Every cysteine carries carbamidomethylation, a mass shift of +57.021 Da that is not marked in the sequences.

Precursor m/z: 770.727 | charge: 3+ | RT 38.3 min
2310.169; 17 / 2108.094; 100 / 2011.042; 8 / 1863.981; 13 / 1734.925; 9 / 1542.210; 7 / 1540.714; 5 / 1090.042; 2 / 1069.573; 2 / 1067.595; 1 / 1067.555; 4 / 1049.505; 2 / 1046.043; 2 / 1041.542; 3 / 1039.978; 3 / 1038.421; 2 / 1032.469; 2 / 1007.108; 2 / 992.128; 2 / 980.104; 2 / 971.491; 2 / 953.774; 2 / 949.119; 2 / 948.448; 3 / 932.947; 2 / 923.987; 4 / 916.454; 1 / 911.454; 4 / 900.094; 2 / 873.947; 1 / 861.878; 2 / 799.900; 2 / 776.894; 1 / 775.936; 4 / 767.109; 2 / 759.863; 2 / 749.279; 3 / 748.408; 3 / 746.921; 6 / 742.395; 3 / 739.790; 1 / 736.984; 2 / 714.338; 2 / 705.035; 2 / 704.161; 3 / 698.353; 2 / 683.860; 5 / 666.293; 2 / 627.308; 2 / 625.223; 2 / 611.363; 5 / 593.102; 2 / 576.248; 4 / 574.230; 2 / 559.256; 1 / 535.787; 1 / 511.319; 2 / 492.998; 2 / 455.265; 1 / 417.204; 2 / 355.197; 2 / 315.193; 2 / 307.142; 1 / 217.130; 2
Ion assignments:
355.197	internal GPSL
576.248	b5
611.363	y5
742.395	y6
746.921	y13^2
923.987	y17-NH3^2
1046.043	y19-NH3^2
1067.555	y9
1734.925	y16
1863.981	y17
2011.042	y18
2108.094	y19
2310.169	p
Best match: MAPFEANGPSLKPDLMTVVHR
How sure: high, 90%
Modified residues: none
Theoretical neutral mass: 2309.1660 Da
From protein: histidine kinase (CCNA_03436, A0A0H3CBK8)
Protein positions: 174-194
Taxon: Caulobacter vibrioides

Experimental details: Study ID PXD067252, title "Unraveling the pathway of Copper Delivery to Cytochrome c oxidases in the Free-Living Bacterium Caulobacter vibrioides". Material from Caulobacter vibrioides NA1000 was analysed. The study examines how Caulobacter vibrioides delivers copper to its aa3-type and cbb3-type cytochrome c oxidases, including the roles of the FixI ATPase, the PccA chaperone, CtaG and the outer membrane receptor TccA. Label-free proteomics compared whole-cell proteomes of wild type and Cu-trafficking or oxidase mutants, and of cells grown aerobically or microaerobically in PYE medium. Conditions of this sample: strain: NA1000; material: whole cells. Proteolysis: trypsin. The data come from timsTOF Pro.